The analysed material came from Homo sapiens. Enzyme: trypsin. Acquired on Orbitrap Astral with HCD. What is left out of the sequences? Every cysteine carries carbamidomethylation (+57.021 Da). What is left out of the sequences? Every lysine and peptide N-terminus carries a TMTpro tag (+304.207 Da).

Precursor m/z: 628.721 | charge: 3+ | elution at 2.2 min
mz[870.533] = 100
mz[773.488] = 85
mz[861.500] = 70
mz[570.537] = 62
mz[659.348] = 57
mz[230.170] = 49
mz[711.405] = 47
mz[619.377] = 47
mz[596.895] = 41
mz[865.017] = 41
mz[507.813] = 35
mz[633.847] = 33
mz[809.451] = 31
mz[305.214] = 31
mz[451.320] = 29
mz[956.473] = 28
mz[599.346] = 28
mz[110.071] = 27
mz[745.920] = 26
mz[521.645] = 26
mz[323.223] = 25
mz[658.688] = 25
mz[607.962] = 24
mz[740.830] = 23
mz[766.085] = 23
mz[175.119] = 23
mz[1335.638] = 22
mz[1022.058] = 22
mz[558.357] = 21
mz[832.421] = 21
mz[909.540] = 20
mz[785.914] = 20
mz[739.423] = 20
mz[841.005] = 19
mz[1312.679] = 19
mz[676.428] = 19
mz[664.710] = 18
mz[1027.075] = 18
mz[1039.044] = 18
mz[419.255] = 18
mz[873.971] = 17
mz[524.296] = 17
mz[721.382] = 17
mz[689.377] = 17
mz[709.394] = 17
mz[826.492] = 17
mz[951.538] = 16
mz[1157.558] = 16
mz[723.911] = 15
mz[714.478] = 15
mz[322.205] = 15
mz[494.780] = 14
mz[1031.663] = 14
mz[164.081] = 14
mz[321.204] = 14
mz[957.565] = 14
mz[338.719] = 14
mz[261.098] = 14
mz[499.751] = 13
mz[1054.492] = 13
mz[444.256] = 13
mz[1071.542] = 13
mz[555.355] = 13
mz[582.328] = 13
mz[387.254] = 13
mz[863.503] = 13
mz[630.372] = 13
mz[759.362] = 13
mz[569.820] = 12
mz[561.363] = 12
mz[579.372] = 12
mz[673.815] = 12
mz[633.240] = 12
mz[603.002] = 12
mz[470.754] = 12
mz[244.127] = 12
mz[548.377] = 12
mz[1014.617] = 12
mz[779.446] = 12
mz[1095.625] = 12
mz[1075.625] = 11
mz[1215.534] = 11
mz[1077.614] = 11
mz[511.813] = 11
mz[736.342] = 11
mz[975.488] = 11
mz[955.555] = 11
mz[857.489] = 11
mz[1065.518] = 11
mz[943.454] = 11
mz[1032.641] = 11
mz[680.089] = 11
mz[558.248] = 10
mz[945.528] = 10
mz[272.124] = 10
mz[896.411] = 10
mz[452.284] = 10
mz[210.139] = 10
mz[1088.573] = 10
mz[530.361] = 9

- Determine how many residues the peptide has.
  Residue count: 8.

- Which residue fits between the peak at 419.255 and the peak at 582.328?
  Subtraction gives 163.073, which matches the residue mass of tyrosine (Y) (163.063).

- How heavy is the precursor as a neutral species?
  Applying (m/z − 1.00728) × 3 yields 1883.141 Da.

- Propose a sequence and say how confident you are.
  NYKPPPQK
Conf.: very strong

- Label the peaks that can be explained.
  m/z 305.214: tag ion
m/z 338.719: y3(2+)
m/z 419.255: b1
m/z 451.320: y1
m/z 507.813: b3(2+)
m/z 561.363: y2-H2O
m/z 579.372: y2
m/z 582.328: b2
m/z 676.428: y3
m/z 773.488: y4
m/z 870.533: y5
m/z 1014.617: b3

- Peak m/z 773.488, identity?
  Identity of m/z 773.488: y4 - the last 4 residues (PPQK), charge 1+.

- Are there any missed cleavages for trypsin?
  Missed cleavages: none.

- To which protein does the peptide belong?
  Rho GDP-dissociation inhibitor 2 (ARHGDIB, P52566), residues 23 to 30.